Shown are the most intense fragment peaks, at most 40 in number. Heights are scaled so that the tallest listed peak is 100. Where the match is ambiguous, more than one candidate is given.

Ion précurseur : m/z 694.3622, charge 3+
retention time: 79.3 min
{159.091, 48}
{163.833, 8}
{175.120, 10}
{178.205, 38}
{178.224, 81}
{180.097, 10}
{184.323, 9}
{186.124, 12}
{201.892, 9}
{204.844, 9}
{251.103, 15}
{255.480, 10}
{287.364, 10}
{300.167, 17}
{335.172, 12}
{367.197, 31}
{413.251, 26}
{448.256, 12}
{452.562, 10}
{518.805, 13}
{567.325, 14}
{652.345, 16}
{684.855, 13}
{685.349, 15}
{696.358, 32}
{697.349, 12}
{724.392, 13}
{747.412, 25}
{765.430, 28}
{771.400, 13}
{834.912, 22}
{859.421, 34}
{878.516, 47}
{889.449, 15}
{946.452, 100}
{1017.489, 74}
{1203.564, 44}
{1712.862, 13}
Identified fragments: 367.197 is y3+ +YGK; 696.358 is y6+ +SLE; 859.421 is y7+ +Y; 946.452 is y8+ +S; 1017.489 is y9+ +A; 1203.564 is y10+ +W; 834.912 is y15++; 300.167 is b2+ +GK(+114.04); 413.251 is b3+ +L; 567.325 is b5+ +PG; 765.430 is b7+ +PT; 878.516 is b8+ +L; 186.124 is y2-H2O+; 747.412 is b7-H2O+; 684.855 is b12-NH3++; 251.103 is int SY; 652.345 is int PGPTLW; 159.091 is imm(W)
Shortlist:
#1 GK(+114.04)LPGPTLWASYSLEYGK | 99%
Elemental formula: C97H145N23O28
Theoretical neutral mass: 2080.0629 Da
Backbone bonds with an ion: 10 of 17

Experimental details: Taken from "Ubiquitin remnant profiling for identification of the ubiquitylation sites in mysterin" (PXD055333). Material from Homo sapiens was analysed. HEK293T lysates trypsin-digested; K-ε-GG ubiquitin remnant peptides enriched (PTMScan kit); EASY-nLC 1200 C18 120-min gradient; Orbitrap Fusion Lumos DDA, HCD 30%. Recorded for this sample: strain: HEK293T; material: cells; genotype: mysterin RZ finger mutant (H4509A) overexpression; extract: K-ε-GG ubiquitin remnant peptide enrichment. Protein cleavage by trypsin. Instrument and fragmentation method: Orbitrap Fusion Lumos, HCD.